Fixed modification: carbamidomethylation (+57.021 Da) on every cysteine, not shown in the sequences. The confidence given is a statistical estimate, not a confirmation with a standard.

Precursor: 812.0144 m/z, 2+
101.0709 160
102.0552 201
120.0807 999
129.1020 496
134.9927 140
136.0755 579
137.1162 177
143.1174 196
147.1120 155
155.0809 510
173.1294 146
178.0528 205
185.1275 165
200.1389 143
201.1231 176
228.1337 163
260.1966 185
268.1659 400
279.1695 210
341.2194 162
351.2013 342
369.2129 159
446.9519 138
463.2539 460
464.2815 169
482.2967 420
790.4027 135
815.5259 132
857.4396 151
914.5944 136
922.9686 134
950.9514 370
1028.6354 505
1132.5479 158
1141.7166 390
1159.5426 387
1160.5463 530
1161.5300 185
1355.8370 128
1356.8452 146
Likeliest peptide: PGITLLNVSKLNILK
Confidence: 99%
Modified residues: none; Formula: C75H135N19O20; Calculated mass: 1622.0131 Da; Intensity explained: 41%; Cleavages seen: 9 of 14; Species: Homo sapiens; Measured neutral mass: 1622.014 Da
Matched peaks: y1 at 147.1120, y2 at 260.1966, y7 at 815.5259, y8 at 914.5944, y9 at 1028.6354, y10 at 1141.7166, y12 at 1355.8370, b2 at 155.0809, b3 at 268.1659, b4 at 369.2129, b5 at 482.2967, y1-H2O at 129.1020, b4-H2O at 351.2013, b5-H2O at 464.2815, a4 at 341.2194, y12 iso1 at 1356.8452

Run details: The sample derives from Homo sapiens. Recorded for this sample: material: UPS1 protein standard spike-in; dose: 100 fmol UPS1; method: Q Exactive shotgun LC-MS/MS. Fragmentation technique: HCD.